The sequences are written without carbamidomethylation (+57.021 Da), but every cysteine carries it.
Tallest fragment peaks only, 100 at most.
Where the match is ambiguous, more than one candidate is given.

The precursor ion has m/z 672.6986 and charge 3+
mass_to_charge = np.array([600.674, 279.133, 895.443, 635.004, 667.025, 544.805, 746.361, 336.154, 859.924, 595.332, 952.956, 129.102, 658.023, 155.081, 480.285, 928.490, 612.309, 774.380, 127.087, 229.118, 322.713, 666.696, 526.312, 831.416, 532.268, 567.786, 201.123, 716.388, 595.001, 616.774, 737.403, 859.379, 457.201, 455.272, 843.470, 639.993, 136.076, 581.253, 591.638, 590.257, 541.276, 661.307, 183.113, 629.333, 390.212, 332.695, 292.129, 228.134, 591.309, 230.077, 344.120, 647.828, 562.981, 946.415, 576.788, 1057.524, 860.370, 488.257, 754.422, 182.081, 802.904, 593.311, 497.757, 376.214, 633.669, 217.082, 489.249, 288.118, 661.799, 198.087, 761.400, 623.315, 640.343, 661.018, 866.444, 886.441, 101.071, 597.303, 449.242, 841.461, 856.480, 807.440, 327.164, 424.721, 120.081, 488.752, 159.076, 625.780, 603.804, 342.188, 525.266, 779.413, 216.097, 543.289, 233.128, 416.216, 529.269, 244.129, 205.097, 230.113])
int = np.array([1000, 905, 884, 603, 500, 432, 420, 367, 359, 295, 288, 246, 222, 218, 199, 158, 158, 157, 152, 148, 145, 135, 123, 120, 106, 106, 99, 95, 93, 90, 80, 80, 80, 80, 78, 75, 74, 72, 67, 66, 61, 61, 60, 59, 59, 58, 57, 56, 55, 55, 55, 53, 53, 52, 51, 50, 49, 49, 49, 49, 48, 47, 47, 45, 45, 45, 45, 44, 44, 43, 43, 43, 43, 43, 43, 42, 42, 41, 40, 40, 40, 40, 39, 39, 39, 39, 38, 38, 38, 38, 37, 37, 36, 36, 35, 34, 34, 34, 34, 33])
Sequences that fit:
1. TDAVRAAKDEVSESRRLL (90%)
Modified residues: none
Error: -1.0 ppm
Bonds covered: 6 of 17
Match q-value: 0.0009
Protein: Neurofilament light polypeptide (NEFL, P07196)
Residues: 295-312
Observed mass: 2015.074 Da
Order not fixed by the main ion series: T1-D2, V4-R5, A6-D9, V11-E13, S14-L18
Assignments: {"600.67": "y16^3", "667.03": "prec-17^3", "544.81": "y9^2", "480.29": "y8^2", "928.49": "b9", "322.71": "y5^2", "666.70": "prec-18^3", "737.40": "y13^2", "843.47": "y7-17", "1057.52": "b10", "593.31": "y10-18^2", "217.08": "b2", "288.12": "b3", "597.30": "b6-17", "856.48": "y15-17^2", "543.29": "b5", "529.27": "b10^2"}

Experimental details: Sample: Homo sapiens. Enzymatic digestion was performed using chymotrypsin. Recorded with HCD fragmentation (instrument: Q Exactive Plus).